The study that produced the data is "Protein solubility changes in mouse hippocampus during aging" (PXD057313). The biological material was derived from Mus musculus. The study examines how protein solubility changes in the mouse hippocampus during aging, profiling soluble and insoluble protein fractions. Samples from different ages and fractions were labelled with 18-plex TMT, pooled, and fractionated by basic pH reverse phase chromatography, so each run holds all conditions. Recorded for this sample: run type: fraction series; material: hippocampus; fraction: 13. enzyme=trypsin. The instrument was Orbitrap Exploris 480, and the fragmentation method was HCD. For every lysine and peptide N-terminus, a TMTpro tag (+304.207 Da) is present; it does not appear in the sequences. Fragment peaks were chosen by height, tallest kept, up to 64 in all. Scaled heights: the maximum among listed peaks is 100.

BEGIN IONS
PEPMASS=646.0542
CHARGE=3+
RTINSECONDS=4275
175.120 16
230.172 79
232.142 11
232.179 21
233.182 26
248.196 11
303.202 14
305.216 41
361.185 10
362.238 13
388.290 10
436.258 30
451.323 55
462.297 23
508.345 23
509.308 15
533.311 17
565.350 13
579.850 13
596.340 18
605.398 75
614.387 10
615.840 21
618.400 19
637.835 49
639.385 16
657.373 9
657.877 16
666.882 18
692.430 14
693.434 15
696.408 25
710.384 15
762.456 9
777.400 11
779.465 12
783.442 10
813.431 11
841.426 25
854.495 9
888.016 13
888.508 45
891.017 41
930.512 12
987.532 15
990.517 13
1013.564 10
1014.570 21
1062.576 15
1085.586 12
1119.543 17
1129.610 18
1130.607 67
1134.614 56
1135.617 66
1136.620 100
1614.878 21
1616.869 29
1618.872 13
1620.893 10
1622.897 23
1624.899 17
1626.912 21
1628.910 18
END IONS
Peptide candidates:
#1 KADSFSSPGK (99%)
Modifications: only the fixed ones
Chemical formula: C68[13C]21H145N15[15N]6O25
Calculated monoisotopic mass: 1935.1247 Da
Cleavages seen: 6 of 9
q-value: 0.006
From protein: MKIAA4127 protein (Bltp3a, Q570Z6)
Residues: 508-517
Taxon: Mus musculus
Observed mass: 1935.141 Da
Order not shown by the fragments: K1-D3, S4-F5
Annotated peaks: y3++ 303.202; whole tag 305.216; y1 451.323; b3++ 462.297; y2 508.345; y3 605.398; b7-H2O++ 657.373; y4 692.430; y5 779.465; y7 1013.564